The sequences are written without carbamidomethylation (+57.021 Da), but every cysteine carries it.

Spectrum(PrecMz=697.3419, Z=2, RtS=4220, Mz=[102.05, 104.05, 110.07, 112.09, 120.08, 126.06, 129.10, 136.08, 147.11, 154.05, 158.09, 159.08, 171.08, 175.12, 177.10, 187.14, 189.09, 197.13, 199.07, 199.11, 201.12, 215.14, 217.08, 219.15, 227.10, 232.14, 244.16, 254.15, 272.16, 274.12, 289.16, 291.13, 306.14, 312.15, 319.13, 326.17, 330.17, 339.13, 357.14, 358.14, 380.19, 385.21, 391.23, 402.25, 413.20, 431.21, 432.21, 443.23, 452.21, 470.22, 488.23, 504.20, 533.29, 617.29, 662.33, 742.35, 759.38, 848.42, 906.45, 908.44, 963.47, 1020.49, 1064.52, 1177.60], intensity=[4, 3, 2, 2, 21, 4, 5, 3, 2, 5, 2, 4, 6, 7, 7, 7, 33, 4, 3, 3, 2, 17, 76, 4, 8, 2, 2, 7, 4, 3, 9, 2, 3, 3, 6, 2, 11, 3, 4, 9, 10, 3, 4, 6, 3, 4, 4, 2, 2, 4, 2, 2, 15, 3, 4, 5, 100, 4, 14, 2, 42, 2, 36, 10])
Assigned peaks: immonium E (102.05) | immonium M (104.05) | immonium R-NH3 (112.09) | immonium F (120.08) | y1-NH3 (158.09) | int TG (159.08) | y1 (175.12) | int LT-CO (187.14) | a2 (189.09) | int LT-H2O (197.13) | b2-H2O (199.07) | int PE-CO (199.11) | int LT (215.14) | b2 (217.08) | int PE (227.10) | y2 (232.14) | int LTG-H2O (254.15) | int LTG (272.16) | y3 (289.16) | int TGF (306.14) | b3-H2O (312.15) | b3 (330.17) | int PEM (358.14) | y7²⁺ (380.19) | y4 (402.25) | b4-H2O (413.20) | b4 (431.21) | b5-H2O (470.22) | b5 (488.23) | y5 (533.29) | b6-H2O (617.29) | y6 (662.33) | y7-NH3 (742.35) | y7 (759.38) | y8 (906.45) | y9 (963.47) | y10 (1064.52) | y11 (1177.60)
Peptide call: SELTGFPEMLGGR
Assignment confidence: near certain, 99%
Next best: none
PTMs: none; Theoretical neutral mass: 1392.6708 Da; Share of listed intensity explained: 85%; Source protein: Bifunctional purine biosynthesis protein ATIC (ATIC, P31939); Protein's organism: Homo sapiens; Residues whose order the peaks leave open: S1-E2

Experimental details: Origin (species): Homo sapiens. The sample: clinical group: rheumatoid arthritis; material: CD14+ monocytes; treatment: tocilizumab; time: 4 months; method: LC-MS/MS Q Exactive. Note that fragmentation was by HCD.